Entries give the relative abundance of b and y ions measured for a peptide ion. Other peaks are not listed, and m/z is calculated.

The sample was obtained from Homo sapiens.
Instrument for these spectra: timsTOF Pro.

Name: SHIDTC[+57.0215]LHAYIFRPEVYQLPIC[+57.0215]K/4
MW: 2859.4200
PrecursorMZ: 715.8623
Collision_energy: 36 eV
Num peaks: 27
225.10 60 b(2)
307.14 49 y(2)
338.18 59 b(3)
420.23 25 y(3)
453.21 100 b(4)
482.72 75 b(8)^2+
517.28 96 y(4)
518.24 90 b(9)^2+
554.26 45 b(5)
630.36 42 y(5)
656.31 26 b(11)^2+
714.29 40 b(6)
758.42 42 y(6)
775.41 46 y(12)^2+
807.90 78 b(13)^2+
827.37 72 b(7)
831.96 63 y(13)^2+
913.49 47 y(14)^2+
921.49 11 y(7)
949.01 27 y(15)^2+
970.48 65 b(16)^2+
1017.54 61 y(16)^2+
1020.55 78 y(8)
1035.47 52 b(9)
1052.01 92 b(17)^2+
1116.04 58 b(18)^2+
1172.58 74 b(19)^2+

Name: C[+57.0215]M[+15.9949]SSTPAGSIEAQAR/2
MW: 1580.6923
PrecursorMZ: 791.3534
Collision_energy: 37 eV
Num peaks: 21
246.16 38 y(2)
308.07 45 b(2)
374.21 33 y(3)
395.11 73 b(3)
445.25 50 y(4)
482.14 40 b(4)
574.29 78 y(5)
583.19 100 b(5)
687.38 19 y(6)
751.27 78 b(7)
774.41 55 y(7)
808.30 35 b(8)
831.43 83 y(8)
895.33 24 b(9)
902.47 70 y(9)
999.52 63 y(10)
1100.57 85 y(11)
1137.46 33 b(11)
1187.60 47 y(12)
1208.49 58 b(12)
1274.63 42 y(13)

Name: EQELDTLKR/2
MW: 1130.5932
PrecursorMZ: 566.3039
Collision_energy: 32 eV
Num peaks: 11
258.11 87 b(2)
303.21 100 y(2)
387.15 16 b(3)
416.30 77 y(3)
517.35 74 y(4)
632.37 71 y(5)
716.31 14 b(6)
745.46 88 y(6)
829.39 45 b(7)
874.50 76 y(7)
1002.56 16 y(8)

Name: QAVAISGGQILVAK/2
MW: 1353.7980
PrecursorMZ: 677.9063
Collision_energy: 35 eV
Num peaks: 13
299.17 94 b(3)
370.21 51 b(4)
430.30 47 y(4)
543.39 38 y(5)
671.45 34 y(6)
728.47 15 y(7)
785.49 84 y(8)
872.52 100 y(9)
985.60 91 y(10)
1038.59 68 b(11)
1056.64 29 y(11)
1155.71 40 y(12)
1226.75 94 y(13)

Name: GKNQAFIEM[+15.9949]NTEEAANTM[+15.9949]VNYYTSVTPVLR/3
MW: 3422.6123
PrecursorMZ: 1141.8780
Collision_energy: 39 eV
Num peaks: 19
484.32 63 y(4)
499.26 96 b(5)
585.37 27 y(5)
646.33 33 b(6)
759.41 35 b(7)
771.47 12 y(7)
790.36 50 b(14)^2+
872.52 55 y(8)
882.90 24 b(16)^2+
888.46 12 b(8)
1006.94 78 b(18)^2+
1035.58 55 y(9)
1056.47 100 b(19)^2+
1113.49 85 b(20)^2+
1195.03 33 b(21)^2+
1268.59 51 y(22)^2+
1312.69 41 y(11)
1420.13 74 b(25)^2+
1470.65 30 b(26)^2+

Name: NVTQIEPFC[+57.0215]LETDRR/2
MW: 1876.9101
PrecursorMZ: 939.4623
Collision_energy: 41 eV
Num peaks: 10
331.22 87 y(2)
443.22 100 b(4)
547.29 79 y(4)
556.31 51 b(5)
685.35 32 b(6)
1089.50 69 b(9)
1193.57 26 y(9)
1322.62 74 y(10)
1331.63 84 b(11)
1547.70 73 b(13)

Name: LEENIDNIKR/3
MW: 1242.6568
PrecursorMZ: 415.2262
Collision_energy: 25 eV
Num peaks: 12
243.13 60 b(2)
265.67 40 y(4)^2+
303.21 65 y(2)
323.19 51 y(5)^2+
416.30 84 y(3)
436.75 7 y(7)^2+
486.22 31 b(4)
530.34 40 y(4)
645.37 100 y(5)
714.33 19 b(6)
758.45 46 y(6)
872.49 17 y(7)

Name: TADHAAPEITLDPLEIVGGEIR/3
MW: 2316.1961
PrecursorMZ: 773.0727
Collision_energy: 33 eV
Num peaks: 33
288.20 25 y(2)
372.22 31 y(7)^2+
397.18 32 b(8)^2+
417.25 19 y(3)
425.18 13 b(4)
453.72 31 b(9)^2+
474.27 23 y(4)
496.22 18 b(5)
504.24 48 b(10)^2+
531.29 100 y(5)
541.81 49 y(10)^2+
567.25 36 b(6)
599.33 19 y(11)^2+
618.30 26 b(12)^2+
630.36 57 y(6)
655.87 17 y(12)^2+
664.30 5 b(7)
666.83 21 b(13)^2+
723.37 14 b(14)^2+
743.44 16 y(7)
787.89 15 b(15)^2+
793.35 21 b(8)
844.43 35 b(16)^2+
872.48 29 y(8)
875.98 26 y(16)^2+
906.43 33 b(9)
985.57 5 y(9)
1007.48 34 b(10)
1082.62 35 y(10)
1120.56 27 b(11)
1197.65 10 y(11)
1235.59 10 b(12)
1332.64 19 b(13)

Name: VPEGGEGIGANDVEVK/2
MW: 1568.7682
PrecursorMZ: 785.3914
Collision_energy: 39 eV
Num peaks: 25
246.18 55 y(2)
326.17 54 b(3)
375.22 69 y(3)
383.19 50 b(4)
440.21 33 b(5)
474.29 100 y(4)
569.26 56 b(6)
589.32 20 y(5)
626.28 74 b(7)
703.36 44 y(6)
739.36 89 b(8)
774.40 22 y(7)
796.38 42 b(9)
831.42 80 y(8)
867.42 22 b(10)
944.50 72 y(9)
981.46 62 b(11)
1001.53 63 y(10)
1096.49 23 b(12)
1130.57 65 y(11)
1187.59 31 y(12)
1244.61 47 y(13)
1324.60 10 b(14)
1373.65 30 y(14)
1423.67 10 b(15)

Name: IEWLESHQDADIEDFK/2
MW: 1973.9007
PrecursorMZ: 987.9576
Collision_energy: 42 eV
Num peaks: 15
243.13 75 b(2)
294.18 87 y(2)
409.21 42 y(3)
429.21 67 b(3)
538.25 82 y(4)
542.30 43 b(4)
651.33 81 y(5)
758.37 100 b(6)
766.36 87 y(6)
837.40 61 y(7)
1023.49 18 b(8)
1080.48 54 y(9)
1138.52 34 b(9)
1209.55 60 b(10)
1217.54 34 y(10)

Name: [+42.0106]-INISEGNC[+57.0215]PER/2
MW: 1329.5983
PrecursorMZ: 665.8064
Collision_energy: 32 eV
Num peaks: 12
270.14 28 b(2)
304.16 26 y(2)
383.23 18 b(3)
401.21 26 y(3)
470.26 27 b(4)
561.24 21 y(4)
675.29 53 y(5)
732.31 16 y(6)
861.35 100 y(7)
930.40 20 b(8)
948.38 59 y(8)
1061.47 46 y(9)

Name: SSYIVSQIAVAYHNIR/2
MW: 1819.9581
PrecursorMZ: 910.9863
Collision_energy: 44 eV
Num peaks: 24
288.20 8 y(2)
338.13 80 b(3)
402.25 23 y(3)
451.22 100 b(4)
539.30 44 y(4)
550.29 56 b(5)
637.32 39 b(6)
702.37 57 y(5)
765.38 15 b(7)
773.41 65 y(6)
872.47 49 y(7)
878.46 22 b(8)
943.51 76 y(8)
949.50 18 b(9)
1048.57 8 b(10)
1056.59 40 y(9)
1119.60 4 b(11)
1184.65 11 y(10)
1271.69 19 y(11)
1282.67 3 b(12)
1370.75 7 y(12)
1419.73 7 b(13)
1533.77 3 b(14)
1646.85 6 b(15)